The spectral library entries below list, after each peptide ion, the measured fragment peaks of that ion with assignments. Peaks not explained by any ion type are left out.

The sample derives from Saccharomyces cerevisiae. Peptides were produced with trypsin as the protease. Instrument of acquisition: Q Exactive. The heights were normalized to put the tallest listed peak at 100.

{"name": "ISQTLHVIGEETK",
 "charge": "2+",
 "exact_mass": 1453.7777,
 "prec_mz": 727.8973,
 "peakList": [[101.071, 27, "Imm-Q"], [110.071, 24, "Imm-H"], [129.102, 52, "y_1-H2O"], [130.086, 15, "y_1-NH3"], [147.112, 23, "y_1"], [248.159, 61, "y_2"], [412.217, 42, "b_4-H2O"], [430.232, 21, "b_4"], [563.264, 53, "y_5"], [618.838, 16, "y_11-H2O²⁺"], [619.323, 16, "y_11-NH3²⁺"], [676.347, 59, "y_6"], [680.367, 20, "b_6"], [775.416, 27, "y_7"], [779.431, 20, "b_7"], [912.486, 100, "y_8"], [1025.547, 25, "y_9"], [1126.612, 40, "y_10"]]}
Chance of being right: 99%

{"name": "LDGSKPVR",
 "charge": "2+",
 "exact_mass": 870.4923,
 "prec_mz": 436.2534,
 "peakList": [[84.081, 14, "Imm-K-NH3"], [86.097, 100, "Imm-L/I"], [175.119, 20, "y_1"], [201.122, 18, "a_2"], [216.134, 3, "internal SK"], [229.118, 16, "b_2"], [322.197, 39, "y_6²⁺"], [370.705, 4, "y_7-H2O²⁺"], [371.201, 5, "y_7-NH3²⁺"], [371.241, 55, "y_3"], [379.711, 37, "y_7²⁺"], [427.247, 10, "prec-H2O²⁺"], [499.337, 15, "y_4"], [586.364, 5, "y_5"], [643.386, 45, "y_6"], [758.413, 33, "y_7"]]}
Chance of being right: 99%

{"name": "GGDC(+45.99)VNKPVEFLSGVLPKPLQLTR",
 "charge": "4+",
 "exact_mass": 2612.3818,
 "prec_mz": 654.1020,
 "peakList": [[185.164, 1, "internal VL-CO"], [197.128, 5, "internal PV"], [201.123, 2, "internal LS"], [213.159, 2, "internal VL"], [214.118, 1, "internal VN"], [221.077, 6, "internal C(+45.99)V-CO"], [226.119, 16, "internal SGV-H2O"], [226.154, 29, "internal KP"], [229.116, 1, "internal VE"], [230.076, 20, "b_3"], [233.164, 8, "internal FL-CO"], [237.036, 2, "internal DC(+45.99)-CO"], [240.133, 2, "internal LSG-H2O"], [243.145, 9, "internal NK"], [244.128, 24, "internal SGV"], [249.071, 2, "internal C(+45.99)V"], [249.122, 2, "internal EF-CO"], [258.144, 1, "internal LSG"], [261.158, 4, "internal FL"], [265.031, 2, "internal DC(+45.99)"], [276.165, 2, "y_2"], [277.116, 2, "internal EF"], [326.169, 8, "internal PVE"], [339.203, 3, "internal PLQ"], [339.236, 1, "internal LPK"], [351.079, 4, "a_4"], [357.213, 7, "internal LSGV"], [364.224, 4, "y_6²⁺"], [379.073, 4, "b_4"], [389.249, 2, "y_3"], [428.275, 1, "y_7²⁺"], [450.147, 6, "a_5"], [452.287, 1, "internal PLQL"], [454.265, 5, "internal KPVE"], [473.238, 6, "internal PVEF"], [476.797, 21, "y_8²⁺"], [478.142, 5, "b_5"], [517.307, 4, "y_4"], [533.342, 13, "y_9²⁺"], [575.154, 2, "b_6-NH3"], [582.873, 2, "y_10²⁺"], [586.323, 2, "internal PVEFL"], [592.180, 2, "b_6"], [611.385, 16, "y_11²⁺"], [646.395, 2, "y_12-NH3²⁺"], [711.444, 12, "y_13²⁺"], [720.278, 5, "b_7"], [727.444, 71, "y_6"], [784.977, 6, "y_14²⁺"], [849.486, 6, "y_15²⁺"], [855.538, 8, "y_7"], [916.395, 5, "b_9"], [935.567, 5, "y_8-NH3"], [938.554, 1, "y_17-H2O²⁺"], [947.556, 11, "y_17²⁺"], [952.591, 100, "y_8"], [1045.435, 17, "b_10"], [1065.671, 11, "y_9"], [1192.515, 12, "b_11"], [1221.773, 4, "y_11"], [1308.795, 6, "y_12"]]}
Chance of being right: 99%

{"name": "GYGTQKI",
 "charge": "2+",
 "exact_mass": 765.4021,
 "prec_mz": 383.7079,
 "peakList": [[74.061, 2, "Imm-T"], [84.045, 13, "Imm-Q-NH3"], [84.081, 24, "Imm-K-NH3"], [86.097, 71, "Imm-L/I"], [101.071, 14, "Imm-Q"], [132.102, 5, "y_1"], [136.076, 62, "Imm-Y"], [193.097, 100, "a_2"], [221.092, 9, "b_2"], [243.170, 1, "y_2-NH3"], [260.196, 16, "y_2"], [264.658, 1, "y_5-H2O²⁺"], [269.124, 15, "internal GTQ-H2O"], [287.134, 10, "internal GTQ"], [370.243, 5, "y_3-H2O"], [371.229, 4, "y_3-NH3"], [388.254, 2, "y_3"], [415.228, 2, "internal GTQK"], [489.303, 1, "y_4"], [528.313, 11, "y_5-H2O"], [546.323, 19, "y_5"]]}
Chance of being right: 99%

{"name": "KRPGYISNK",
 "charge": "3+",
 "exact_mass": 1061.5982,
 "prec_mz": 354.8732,
 "peakList": [[84.081, 71, "Imm-K-NH3"], [86.097, 100, "Imm-L/I"], [87.055, 10, "Imm-N"], [112.086, 5, "Imm-R-NH3"], [129.102, 47, "y_1-H2O"], [130.086, 16, "y_1-NH3"], [131.081, 3, "y_2²⁺"], [136.075, 36, "Imm-Y"], [147.112, 24, "y_1"], [244.128, 4, "y_2-NH3"], [261.154, 11, "y_2"], [268.176, 15, "b_2-NH3"], [348.186, 24, "y_3"], [389.706, 4, "y_7²⁺"], [422.250, 11, "b_4-NH3"], [461.272, 11, "y_4"], [467.756, 5, "y_8²⁺"], [585.312, 23, "b_5-NH3"]]}
Chance of being right: 99%